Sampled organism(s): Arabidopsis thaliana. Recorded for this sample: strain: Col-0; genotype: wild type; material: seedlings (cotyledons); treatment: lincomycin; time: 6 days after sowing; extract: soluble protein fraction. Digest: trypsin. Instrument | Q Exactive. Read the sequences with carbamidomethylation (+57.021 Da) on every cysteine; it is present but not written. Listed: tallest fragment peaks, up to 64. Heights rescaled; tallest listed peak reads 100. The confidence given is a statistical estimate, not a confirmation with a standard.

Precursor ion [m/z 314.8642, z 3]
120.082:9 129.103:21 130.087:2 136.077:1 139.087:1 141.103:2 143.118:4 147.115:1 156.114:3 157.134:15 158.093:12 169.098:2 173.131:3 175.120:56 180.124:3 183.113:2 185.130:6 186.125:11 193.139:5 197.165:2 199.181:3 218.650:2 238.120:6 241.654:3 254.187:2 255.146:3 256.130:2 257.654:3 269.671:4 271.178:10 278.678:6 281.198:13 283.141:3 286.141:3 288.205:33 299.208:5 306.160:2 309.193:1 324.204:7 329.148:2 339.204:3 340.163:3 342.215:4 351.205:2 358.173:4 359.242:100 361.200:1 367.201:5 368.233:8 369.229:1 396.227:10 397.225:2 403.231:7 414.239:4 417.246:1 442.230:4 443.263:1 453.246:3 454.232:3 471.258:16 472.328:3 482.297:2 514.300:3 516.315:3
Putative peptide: GKLN[+0.9840]GIALR
Confidence in the match: 98%
Not ruled out: none
Mods: deamidation on N4
Formula: C41H75N13O12
Monoisotopic mass: 941.5658 Da
Precursor error: +5.2 ppm
Intensity explained: 67%
Backbone bonds with an ion: 7 of 8
Ion assignments:
120.082 9 n/a
129.103 21 n/a
130.087 2 n/a
136.077 1 n/a
139.087 1 n/a
141.103 2 b_3-H2O++
143.118 4 n/a
147.115 1 n/a
156.114 3 n/a
157.134 15 internal-IA-CO
158.093 12 y_1-NH3
169.098 2 b_2-NH3
173.131 3 n/a
175.120 56 y_1
180.124 3 y_3++
183.113 2 n/a
185.130 6 internal-IA
186.125 11 b_2
193.139 5 n/a
197.165 2 n/a
199.181 3 n/a
218.650 2 n/a
238.120 6 n/a
241.654 3 n/a
254.187 2 n/a
255.146 3 n/a
256.130 2 n/a
257.654 3 n/a
269.671 4 n/a
271.178 10 y_2-NH3
278.678 6 n/a
281.198 13 b_3-H2O
283.141 3 n/a
286.141 3 internal-LN[+0.9840]G
288.205 33 y_2
299.208 5 b_3
306.160 2 n/a
309.193 1 precursor-NH3+++
324.204 7 n/a
329.148 2 n/a
339.204 3 n/a
340.163 3 n/a
342.215 4 y_3-NH3
351.205 2 n/a
358.173 4 n/a
359.242 100 y_3
361.200 1 n/a
367.201 5 n/a
368.233 8 n/a
369.229 1 n/a
396.227 10 b_4-H2O
397.225 2 n/a
403.231 7 n/a
414.239 4 b_4
417.246 1 n/a
442.230 4 n/a
443.263 1 a_5
453.246 3 b_5-H2O
454.232 3 b_5-NH3
471.258 16 b_5
472.328 3 y_4
482.297 2 n/a
514.300 3 n/a
516.315 3 n/a